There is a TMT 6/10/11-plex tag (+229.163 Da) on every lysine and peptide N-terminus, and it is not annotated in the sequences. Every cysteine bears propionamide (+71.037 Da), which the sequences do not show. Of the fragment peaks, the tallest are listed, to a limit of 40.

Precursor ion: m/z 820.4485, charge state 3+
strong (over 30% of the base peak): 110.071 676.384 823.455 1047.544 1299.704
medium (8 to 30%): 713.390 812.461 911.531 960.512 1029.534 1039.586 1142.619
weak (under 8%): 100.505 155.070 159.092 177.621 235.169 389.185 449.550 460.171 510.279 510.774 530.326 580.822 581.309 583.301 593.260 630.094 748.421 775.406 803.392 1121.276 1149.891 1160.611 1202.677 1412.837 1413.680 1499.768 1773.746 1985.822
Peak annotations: y6 (713.390) | y7 +V (812.461) | y8 +V (911.531) | y9 +Q (1039.586) | y11 +PY (1299.704) | b4 (676.384) | b5 +F (823.455) | b6 +H (960.512) | b7 +S (1047.544) | b8 2+ +L (580.822) | b7-H2O (1029.534) | b8-H2O (1142.619) | imm H (110.071)
Candidate peptides: {"AFLDFHSLPYQVVEVNPVR": "99%"}
Mods: only the fixed ones
Precursor error: +1.0 ppm
Intensity explained: 72%
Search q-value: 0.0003
Species: Mus musculus
Order not shown by the fragments: A1-D4, P9-Y10, E14-R19

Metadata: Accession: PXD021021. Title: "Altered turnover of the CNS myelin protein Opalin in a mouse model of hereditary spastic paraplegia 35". This sample is of Mus musculus origin. Conditions of this sample: material: brain myelin; mixed conditions: wild type and FA2H knockout at 6, 13 and 17 months. Cleavage enzyme: trypsin. The mass spectrometer used for acquisition was LTQ Orbitrap Velos. Charge deconvolution was applied to those fragments whose charge was readable.